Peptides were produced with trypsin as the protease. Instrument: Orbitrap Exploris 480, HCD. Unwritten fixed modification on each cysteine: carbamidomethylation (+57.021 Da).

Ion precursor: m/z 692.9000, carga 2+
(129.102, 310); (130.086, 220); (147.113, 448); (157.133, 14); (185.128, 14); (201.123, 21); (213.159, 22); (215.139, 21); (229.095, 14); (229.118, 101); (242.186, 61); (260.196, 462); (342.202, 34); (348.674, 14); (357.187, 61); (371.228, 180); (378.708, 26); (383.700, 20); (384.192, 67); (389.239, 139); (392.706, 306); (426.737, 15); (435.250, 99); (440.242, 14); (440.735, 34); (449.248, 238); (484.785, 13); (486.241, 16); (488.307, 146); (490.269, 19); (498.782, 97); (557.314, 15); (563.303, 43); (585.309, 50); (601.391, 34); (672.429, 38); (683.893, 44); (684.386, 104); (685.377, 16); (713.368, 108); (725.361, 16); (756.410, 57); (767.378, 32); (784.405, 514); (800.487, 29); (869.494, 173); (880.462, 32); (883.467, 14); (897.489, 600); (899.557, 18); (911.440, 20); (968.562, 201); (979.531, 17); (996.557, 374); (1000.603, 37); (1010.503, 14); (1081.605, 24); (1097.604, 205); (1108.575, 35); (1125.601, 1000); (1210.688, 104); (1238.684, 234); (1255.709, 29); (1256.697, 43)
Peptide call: NNRTVQAIVELK (99%)
PTMs: none; Molecular formula: C59H105N19O19; Calculated mass: 1383.7834 Da; Precursor mass error: +1.5 ppm; Share of listed intensity explained: 96%; Residues the ladder does not order: none
Interpreted peaks:
129.102 → y1-H2O
130.086 → y1-NH3
147.113 → y1
157.133 → internal AI-CO
185.128 → internal AI
201.123 → internal TV
213.159 → internal IV
229.095 → b2
229.118 → internal VE
242.186 → y2-H2O
260.196 → y2
342.202 → internal IVE
348.674 → b6-NH3++
357.187 → b6++
371.228 → y3-H2O
383.700 → b7-H2O++
384.192 → b7-NH3++
389.239 → y3
392.706 → b7++
440.242 → b8-H2O++
440.735 → b8-NH3++
449.248 → b8++
486.241 → b4
488.307 → y4
490.269 → b9-NH3++
498.782 → b9++
557.314 → a5
563.303 → b10++
585.309 → b5
601.391 → y5
672.429 → y6
683.893 → precursor-H2O++
684.386 → precursor-NH3++
685.377 → a6
713.368 → b6
756.410 → a7
767.378 → b7-NH3
784.405 → b7
800.487 → y7
869.494 → a8
880.462 → b8-NH3
897.489 → b8
899.557 → y8
968.562 → a9
979.531 → b9-NH3
996.557 → b9
1000.603 → y9
1097.604 → a10
1108.575 → b10-NH3
1125.601 → b10
1210.688 → a11
1238.684 → b11